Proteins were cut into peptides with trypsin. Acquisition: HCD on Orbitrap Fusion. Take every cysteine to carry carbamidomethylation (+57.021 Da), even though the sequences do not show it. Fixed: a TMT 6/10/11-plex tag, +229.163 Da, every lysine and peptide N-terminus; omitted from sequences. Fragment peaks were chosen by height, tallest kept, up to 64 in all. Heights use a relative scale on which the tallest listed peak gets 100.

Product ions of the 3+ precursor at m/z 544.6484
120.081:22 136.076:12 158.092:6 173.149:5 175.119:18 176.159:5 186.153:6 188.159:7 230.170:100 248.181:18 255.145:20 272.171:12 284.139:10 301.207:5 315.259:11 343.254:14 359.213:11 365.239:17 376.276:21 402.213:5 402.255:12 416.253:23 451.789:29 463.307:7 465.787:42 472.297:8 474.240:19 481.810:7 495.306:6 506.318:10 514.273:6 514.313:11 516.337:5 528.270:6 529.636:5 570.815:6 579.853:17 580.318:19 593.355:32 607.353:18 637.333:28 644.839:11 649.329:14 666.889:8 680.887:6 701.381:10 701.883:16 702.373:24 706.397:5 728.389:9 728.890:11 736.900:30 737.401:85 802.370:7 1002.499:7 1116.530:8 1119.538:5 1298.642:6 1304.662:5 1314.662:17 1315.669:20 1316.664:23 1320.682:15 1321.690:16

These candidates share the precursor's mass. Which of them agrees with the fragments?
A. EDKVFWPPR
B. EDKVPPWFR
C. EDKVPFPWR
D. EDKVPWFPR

D, i.e. EDKVPWFPR. Match counts for b and y ions: 9 for A, 8 for B, 8 for C and 11 for D.

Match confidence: 99%
Assigned peaks: 175.12: y1 | 272.17: y2 | 702.37: y5 | 579.85: y7^2+ | 359.21: b1 | 474.24: b2 | 416.25: b3^2+ | 465.79: b4^2+ | 514.31: b5^2+ | 607.35: b6^2+ | 680.89: b7^2+ | 158.09: y1-NH3 | 255.15: y2-NH3 | 402.21: y3-NH3 | 120.08: F immonium | 230.17: tag ion